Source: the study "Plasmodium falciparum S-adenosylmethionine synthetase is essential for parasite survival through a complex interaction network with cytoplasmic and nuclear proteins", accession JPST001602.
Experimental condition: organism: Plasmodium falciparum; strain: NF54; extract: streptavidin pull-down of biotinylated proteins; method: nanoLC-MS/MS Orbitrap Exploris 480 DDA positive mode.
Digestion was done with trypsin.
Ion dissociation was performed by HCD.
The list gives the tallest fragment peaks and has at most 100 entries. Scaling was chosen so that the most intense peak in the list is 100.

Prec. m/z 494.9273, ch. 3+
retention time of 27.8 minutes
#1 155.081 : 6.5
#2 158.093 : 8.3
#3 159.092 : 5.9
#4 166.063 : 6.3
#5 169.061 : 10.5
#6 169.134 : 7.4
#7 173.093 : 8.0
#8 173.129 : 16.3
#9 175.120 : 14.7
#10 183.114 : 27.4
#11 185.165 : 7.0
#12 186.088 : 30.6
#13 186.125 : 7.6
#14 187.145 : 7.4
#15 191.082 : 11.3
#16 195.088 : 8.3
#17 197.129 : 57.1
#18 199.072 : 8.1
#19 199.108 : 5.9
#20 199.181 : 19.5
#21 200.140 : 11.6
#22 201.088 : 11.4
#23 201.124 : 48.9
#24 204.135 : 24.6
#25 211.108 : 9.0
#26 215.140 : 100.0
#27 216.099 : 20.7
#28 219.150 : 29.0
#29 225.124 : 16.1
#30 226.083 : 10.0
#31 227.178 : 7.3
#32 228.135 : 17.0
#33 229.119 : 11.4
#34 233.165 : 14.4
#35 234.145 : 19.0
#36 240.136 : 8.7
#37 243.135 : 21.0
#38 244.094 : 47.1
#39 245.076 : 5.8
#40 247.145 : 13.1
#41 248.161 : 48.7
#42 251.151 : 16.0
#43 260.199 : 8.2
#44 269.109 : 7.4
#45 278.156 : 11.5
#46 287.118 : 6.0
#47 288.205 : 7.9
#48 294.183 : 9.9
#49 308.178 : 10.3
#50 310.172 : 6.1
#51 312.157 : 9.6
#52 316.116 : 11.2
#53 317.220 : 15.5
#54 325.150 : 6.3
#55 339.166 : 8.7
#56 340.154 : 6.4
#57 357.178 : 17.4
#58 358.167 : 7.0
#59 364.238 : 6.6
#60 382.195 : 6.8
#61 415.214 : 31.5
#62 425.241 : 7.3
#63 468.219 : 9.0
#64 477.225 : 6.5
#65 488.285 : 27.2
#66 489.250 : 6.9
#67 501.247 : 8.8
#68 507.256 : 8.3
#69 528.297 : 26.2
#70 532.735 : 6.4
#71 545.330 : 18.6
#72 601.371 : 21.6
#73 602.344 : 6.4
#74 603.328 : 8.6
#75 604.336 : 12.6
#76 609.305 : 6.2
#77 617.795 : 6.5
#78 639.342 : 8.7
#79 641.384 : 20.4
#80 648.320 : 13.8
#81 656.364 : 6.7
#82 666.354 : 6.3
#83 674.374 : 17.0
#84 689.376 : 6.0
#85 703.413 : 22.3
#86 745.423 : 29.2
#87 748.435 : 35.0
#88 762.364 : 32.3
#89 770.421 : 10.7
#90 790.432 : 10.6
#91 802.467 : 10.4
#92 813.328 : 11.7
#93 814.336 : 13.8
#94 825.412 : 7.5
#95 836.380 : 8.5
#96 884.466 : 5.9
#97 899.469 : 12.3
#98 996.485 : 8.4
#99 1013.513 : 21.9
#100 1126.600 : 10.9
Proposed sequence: INELNEEIIHMK - 99%
Modified residues: none
Molecular formula: C64H107N17O21S
Calculated monoisotopic mass: 1481.7548 Da
Precursor error: +3.5 ppm
Intensity explained: 16%
Bond coverage: 9 of 11
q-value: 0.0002
Precursor neutral mass: 1481.760 Da
Residues whose order the peaks leave open: I1-N2, M11-K12
What each peak is:
200.140 a(2)
211.108 b(2)-NH3
228.135 b(2)
278.156 y(2)
339.166 b(3)-H2O
340.154 b(3)-NH3
357.178 b(3)
415.214 y(3)
489.250 prec-NH3^3
507.256 y(8)^2
528.297 y(4)
641.384 y(5)
770.421 y(6)
899.469 y(7)
996.485 y(8)-NH3
1013.513 y(8)
1126.600 y(9)